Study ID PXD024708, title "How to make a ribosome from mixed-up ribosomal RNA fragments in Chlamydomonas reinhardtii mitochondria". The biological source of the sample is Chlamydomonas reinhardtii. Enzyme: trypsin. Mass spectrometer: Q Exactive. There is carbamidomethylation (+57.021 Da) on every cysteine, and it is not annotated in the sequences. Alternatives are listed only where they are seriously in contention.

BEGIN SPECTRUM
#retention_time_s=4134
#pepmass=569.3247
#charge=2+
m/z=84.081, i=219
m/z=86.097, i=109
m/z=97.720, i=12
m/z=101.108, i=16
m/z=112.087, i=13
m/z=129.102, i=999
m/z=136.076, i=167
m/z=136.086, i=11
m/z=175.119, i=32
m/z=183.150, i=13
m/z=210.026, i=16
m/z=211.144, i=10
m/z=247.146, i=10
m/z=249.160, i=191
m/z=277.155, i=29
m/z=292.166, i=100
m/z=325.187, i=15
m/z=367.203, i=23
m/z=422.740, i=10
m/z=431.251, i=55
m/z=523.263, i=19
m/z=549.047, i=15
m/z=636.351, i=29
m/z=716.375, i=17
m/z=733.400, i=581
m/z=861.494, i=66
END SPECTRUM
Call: LYKPLNFSR
Estimated confidence: 99%
Fragment annotation:
- y6, 733.400
- imm K-NH3, 84.081
- a2, 249.160
- imm Y, 136.076
- imm L/I, 86.097
- int(YK), 292.166
- y7, 861.494
- y7 2+, 431.251
- y1, 175.119
- y5, 636.351
- b2, 277.155
- y6 2+, 367.203
- y4, 523.263
- y6-NH3, 716.375
- imm K, 101.108
- int(PLN), 325.187
- int(PL-CO), 183.150
- imm R-NH3, 112.087
- y7-NH3 2+, 422.740
- int(PL), 211.144